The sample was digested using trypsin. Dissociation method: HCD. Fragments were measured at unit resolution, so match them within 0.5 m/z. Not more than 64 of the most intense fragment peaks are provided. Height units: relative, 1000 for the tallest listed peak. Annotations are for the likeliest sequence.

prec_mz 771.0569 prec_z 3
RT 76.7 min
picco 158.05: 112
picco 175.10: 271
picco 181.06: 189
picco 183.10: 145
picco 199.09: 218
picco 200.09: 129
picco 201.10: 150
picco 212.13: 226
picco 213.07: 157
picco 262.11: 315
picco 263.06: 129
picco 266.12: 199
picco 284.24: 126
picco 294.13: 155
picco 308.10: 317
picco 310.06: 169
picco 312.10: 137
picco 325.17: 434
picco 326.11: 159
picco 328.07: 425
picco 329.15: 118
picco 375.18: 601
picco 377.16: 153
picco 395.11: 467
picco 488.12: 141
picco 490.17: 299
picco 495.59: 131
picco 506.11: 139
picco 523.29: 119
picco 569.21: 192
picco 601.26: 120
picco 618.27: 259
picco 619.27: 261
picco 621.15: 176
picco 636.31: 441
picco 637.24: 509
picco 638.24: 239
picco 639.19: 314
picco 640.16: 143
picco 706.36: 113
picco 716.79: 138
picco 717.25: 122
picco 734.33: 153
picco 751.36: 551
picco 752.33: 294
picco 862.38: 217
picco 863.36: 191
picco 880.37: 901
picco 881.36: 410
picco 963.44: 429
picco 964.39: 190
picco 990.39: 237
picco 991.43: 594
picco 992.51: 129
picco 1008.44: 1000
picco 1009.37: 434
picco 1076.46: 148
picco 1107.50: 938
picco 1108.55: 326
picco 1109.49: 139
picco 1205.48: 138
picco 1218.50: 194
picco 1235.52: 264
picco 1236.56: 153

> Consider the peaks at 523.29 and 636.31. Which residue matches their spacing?
With a residue mass of 113.08, leucine or isoleucine (L/I) matches the gap of 113.02.

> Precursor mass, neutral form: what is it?
The m/z less the proton mass (1.00728), all multiplied by 3, is 2310.149 Da.

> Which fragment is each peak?
175.10 → y1 +R
262.11 → y2 +S
375.18 → y3 +L
490.17 → y4 +D
637.24 → y5 +F
751.36 → y6 +N
880.37 → y7 +E
1008.44 → y8 +Q
1107.50 → y9 +V
1235.52 → y10 +Q
212.13 → b2 +NP
325.17 → b3 +L
523.29 → b5 +PT
636.31 → b6 +L
963.44 → b9 +PDD
1076.46 → b10 +I
158.05 → y1-NH3
734.33 → y6-NH3
862.38 → y7-H2O
990.39 → y8-H2O
991.43 → y8-NH3
1218.50 → y10-NH3
308.10 → b3-NH3
618.27 → y10++ or b6-H2O
619.27 → b6-NH3 or y5-H2O
638.24 → y5 isotope
752.33 → y6 isotope
881.36 → y7 isotope
964.39 → b9 isotope
992.51 → y8-NH3 isotope
1009.37 → y8 isotope
1108.55 → y9 isotope
1236.56 → y10 isotope

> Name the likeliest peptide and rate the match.
NPLPTLPDDIQVQENFDLSR (prob. 0.99)